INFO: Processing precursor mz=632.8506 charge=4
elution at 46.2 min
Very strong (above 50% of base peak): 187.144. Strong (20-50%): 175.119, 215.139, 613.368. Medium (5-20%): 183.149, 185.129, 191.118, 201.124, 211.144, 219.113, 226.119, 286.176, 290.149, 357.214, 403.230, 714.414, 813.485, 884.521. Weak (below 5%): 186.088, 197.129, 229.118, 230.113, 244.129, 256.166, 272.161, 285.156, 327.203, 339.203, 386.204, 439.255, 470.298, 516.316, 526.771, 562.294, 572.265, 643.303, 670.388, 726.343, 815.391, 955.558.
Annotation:
y1 +R: 175.119
y2 +D: 290.149
y3 +L: 403.230
y4 +I: 516.316
y5 +P: 613.368
y6 +T: 714.414
y7 +V: 813.485
y8 +A: 884.521
y9 +A: 955.558
b2 +TI: 215.139
b3 +A: 286.176
b4 +A: 357.214
b5 +I: 470.298
y3-NH3: 386.204
b2-H2O: 197.129
b4-H2O: 339.203
a2: 187.144
internal PI-CO: 183.149
internal IA: 185.129
internal AF-CO: 191.118
internal VT: 201.124
internal PI: 211.144
internal AF: 219.113
internal LD: 229.118
internal DK: 244.129
internal IAA: 256.166
internal AVT: 272.161
internal AAIA: 327.203
internal PILD: 439.255
Best candidate: TIAAIAAGDKEAATAAFAAVTPILDR (confidence 0.99)
PTMs: none | Monoisotopic mass: 2527.3646 Da | Error: +3.4 ppm | Intensity explained: 91% | Backbone bonds with an ion: 13 of 25 | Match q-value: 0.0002 | Protein: Small ribosomal subunit protein bS20 (rpsT, A0A191W1V9) | Protein positions: 35-60 | Species: Vibrio anguillarum | Measured neutral mass: 2527.373 Da | Residues whose order the peaks leave open: T1-I2, A6-F17

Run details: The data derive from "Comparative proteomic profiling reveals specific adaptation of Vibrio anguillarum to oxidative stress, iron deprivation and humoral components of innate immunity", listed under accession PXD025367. The origin of the sample is Vibrio anguillarum. The study examines how the fish pathogen Vibrio anguillarum adapts its proteome to conditions mimicking vibriosis: growth phase, oxidative stress, iron limitation and exposure to salmon serum (complement). Cell pellets and secretomes were profiled by label-free proteomics. Cultures in LB with 2% salt (LBs20) at 25°C harvested at several OD600 values or grown in M9va with salmon serum; pellet and secretome separated, bead homogenization, TCA precipitation, trypsin digestion, nanoLC-MS/MS on Ultimate 3000 with Q Exactive. Enzymatic digestion was performed using trypsin. Setup: Q Exactive, HCD.